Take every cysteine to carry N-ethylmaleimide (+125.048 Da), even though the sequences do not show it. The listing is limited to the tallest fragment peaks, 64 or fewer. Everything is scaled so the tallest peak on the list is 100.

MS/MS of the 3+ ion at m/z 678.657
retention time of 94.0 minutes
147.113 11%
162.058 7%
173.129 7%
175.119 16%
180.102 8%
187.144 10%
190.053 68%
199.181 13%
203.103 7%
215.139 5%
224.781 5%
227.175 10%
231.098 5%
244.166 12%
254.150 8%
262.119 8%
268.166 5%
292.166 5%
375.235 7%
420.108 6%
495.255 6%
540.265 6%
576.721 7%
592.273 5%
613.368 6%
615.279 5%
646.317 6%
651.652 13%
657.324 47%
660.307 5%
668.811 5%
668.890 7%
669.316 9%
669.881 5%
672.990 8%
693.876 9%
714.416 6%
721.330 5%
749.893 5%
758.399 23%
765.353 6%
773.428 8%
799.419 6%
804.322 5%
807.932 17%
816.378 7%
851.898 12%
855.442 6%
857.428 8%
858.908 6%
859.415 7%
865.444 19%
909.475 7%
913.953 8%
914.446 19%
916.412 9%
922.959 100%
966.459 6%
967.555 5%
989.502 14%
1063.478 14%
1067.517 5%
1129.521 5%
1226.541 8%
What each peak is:
ion	m/z
y1	147.11
y6	773.43
y8	989.50
y8++	495.26
y11++	693.88
y12++	758.40
y13++	807.93
y14++	865.44
y15++	922.96
b1	190.05
b3	420.11
b6	804.32
y13-NH3++	799.42
y15-H2O++	913.95
y15-NH3++	914.45
a1	162.06
p-CH4SO+++	657.32
Proposed peptide: [Acetyl]-M[Oxidation]DDVERIQSENENLRK
Match confidence: confident
Runners-up: n/a
Formula: C81H136N26O33S
Theoretical neutral mass: 2032.9484 Da
Intensity explained: 52%
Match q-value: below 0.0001
Source protein: Conserved oligomeric Golgi complex subunit 3 (Cog3, Q961G1)
Residues: 1-16
Taxon: Drosophila melanogaster
Precursor neutral mass: 2032.949 Da
Order taken from the database: I7-Q8, S9-E10, N11-R15

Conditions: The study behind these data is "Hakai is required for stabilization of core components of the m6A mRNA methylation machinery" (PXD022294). Sample from Drosophila melanogaster. Sample details: strain: S2R+; material: cells; genotype: control knockdown (lacZ dsRNA). Peptides were generated by digestion with trypsin. These are HCD spectra acquired on Q Exactive Plus.